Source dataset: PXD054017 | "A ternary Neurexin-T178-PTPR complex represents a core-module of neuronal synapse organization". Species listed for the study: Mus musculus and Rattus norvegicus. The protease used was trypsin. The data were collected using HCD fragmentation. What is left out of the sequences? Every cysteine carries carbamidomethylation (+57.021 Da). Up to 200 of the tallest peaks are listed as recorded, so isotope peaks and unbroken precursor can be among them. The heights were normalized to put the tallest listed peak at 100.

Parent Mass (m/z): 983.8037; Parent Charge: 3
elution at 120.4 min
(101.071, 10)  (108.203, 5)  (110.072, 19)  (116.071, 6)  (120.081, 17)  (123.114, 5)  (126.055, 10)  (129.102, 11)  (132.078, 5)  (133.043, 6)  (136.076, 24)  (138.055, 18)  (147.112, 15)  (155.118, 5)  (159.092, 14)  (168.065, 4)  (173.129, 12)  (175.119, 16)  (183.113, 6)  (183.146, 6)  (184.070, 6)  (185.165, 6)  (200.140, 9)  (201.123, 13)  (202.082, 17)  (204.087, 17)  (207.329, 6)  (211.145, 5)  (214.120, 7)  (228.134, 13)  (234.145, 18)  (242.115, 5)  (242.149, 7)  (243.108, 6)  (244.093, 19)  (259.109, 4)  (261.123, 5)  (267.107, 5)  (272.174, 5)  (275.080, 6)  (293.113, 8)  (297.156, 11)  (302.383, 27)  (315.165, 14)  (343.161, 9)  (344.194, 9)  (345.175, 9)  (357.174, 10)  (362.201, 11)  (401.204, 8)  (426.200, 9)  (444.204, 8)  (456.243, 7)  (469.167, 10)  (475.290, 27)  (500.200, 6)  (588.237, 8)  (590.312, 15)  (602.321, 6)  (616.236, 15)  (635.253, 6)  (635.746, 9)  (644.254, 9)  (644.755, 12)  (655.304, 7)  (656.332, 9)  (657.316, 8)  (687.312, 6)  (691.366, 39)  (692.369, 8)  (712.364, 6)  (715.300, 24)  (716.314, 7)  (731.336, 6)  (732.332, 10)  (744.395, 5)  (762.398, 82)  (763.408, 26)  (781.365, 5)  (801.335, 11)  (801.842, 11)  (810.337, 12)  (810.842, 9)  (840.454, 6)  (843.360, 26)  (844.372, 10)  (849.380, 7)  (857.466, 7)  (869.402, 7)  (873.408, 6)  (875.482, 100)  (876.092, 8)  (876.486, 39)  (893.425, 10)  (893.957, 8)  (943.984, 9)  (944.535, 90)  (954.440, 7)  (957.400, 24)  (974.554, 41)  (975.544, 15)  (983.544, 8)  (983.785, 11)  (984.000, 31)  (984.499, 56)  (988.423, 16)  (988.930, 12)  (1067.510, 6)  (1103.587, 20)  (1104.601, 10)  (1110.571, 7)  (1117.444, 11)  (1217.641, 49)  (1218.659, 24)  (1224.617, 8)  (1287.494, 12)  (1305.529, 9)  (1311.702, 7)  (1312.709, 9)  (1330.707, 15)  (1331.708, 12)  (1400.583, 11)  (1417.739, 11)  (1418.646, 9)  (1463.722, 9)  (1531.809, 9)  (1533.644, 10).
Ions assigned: 147.112 -> y1+, 234.145 -> y2+, 362.201 -> y3+, 475.290 -> y4+, 590.312 -> y5+, 691.366 -> y6+, 762.398 -> y7+, 875.482 -> y8+, 974.554 -> y9+, 1103.587 -> y10+, 1217.641 -> y11+, 1330.707 -> y12+, 1417.739 -> y13+, 1531.809 -> y14+, 469.167 -> b4+, 616.236 -> b5+, 715.300 -> b6+, 843.360 -> b7+, 957.400 -> b8+, 1117.444 -> b9+, 1305.529 -> b11+, 810.337 -> b14++, 988.423 -> b17++, 129.102 -> y1-H2O+, 344.194 -> y3-H2O+, 345.175 -> y3-NH3+, 744.395 -> y7-H2O+, 857.466 -> y8-H2O+, 1312.709 -> y12-H2O+, 1287.494 -> b11-H2O+, 644.254 -> b11-H2O++, 644.755 -> b11-NH3++, 1400.583 -> b12-H2O+, 801.335 -> b14-H2O++, 588.237 -> a5+, 687.312 -> a6+, 173.129 -> internal SL-CO, 183.113 -> internal SL-H2O, 184.070 -> internal NS-H2O, 200.140 -> internal VQ-CO, 201.123 -> internal SL, 202.082 -> internal NS, 228.134 -> internal VQ, 242.149 -> internal LQ, 243.108 -> internal QN, 244.093 -> internal NE, 267.107 -> internal EH, 275.080 -> internal NC, 297.156 -> internal SLN-H2O, 315.165 -> internal SLN, 343.161 -> internal NEV, 357.174 -> internal LNE, 401.204 -> internal IATD, 444.204 -> internal SLNE, 456.243 -> internal LNEV, 101.071 -> immonium Q, 110.072 -> immonium H, 120.081 -> immonium F, 133.043 -> immonium C(cam), 692.369 -> y6+ 13C, 716.314 -> b6+ 13C, 763.408 -> y7+ 13C, 801.842 -> b14-H2O++ 13C, 810.842 -> b14++ 13C, 844.372 -> b7+ 13C, 876.486 -> y8+ 13C, 975.544 -> y9+ 13C, 988.930 -> b17++ 13C, 1104.601 -> y10+ 13C, 1218.659 -> y11+ 13C, 1331.708 -> y12+ 13C
Ranking:
1) SDEHFVQNCTSLNSLNEVIATDLQSK - very high, 99%
Modifications: only the fixed ones | Calculated monoisotopic mass: 2948.3822 Da | Explained intensity: 65% | Bonds covered: 21 of 25 | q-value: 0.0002 | Observed mass: 2948.389 Da | Stretches of unproven order: S1-H4, T10-S11